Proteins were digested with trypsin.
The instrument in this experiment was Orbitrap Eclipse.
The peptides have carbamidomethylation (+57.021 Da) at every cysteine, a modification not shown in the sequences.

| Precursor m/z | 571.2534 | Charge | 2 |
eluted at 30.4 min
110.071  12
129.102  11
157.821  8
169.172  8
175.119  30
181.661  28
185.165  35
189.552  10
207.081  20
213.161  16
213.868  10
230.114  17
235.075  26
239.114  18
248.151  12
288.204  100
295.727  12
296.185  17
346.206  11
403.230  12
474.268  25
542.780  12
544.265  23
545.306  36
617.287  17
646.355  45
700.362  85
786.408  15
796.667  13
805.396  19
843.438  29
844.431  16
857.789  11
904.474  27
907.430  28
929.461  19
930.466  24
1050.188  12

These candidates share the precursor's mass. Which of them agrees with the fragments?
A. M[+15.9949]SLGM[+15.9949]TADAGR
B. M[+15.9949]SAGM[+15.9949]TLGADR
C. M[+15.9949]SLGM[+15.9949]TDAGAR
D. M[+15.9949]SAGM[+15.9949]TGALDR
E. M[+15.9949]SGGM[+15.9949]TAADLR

E fits best.

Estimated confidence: 0.99
Identified fragments:
175.119,y1
288.204,y2
403.230,y3
474.268,y4
545.306,y5
646.355,y6
907.430,y9
235.075,b2
786.408,y8-CH4SO
843.438,y9-CH4SO
930.466,y10-CH4SO
207.081,a2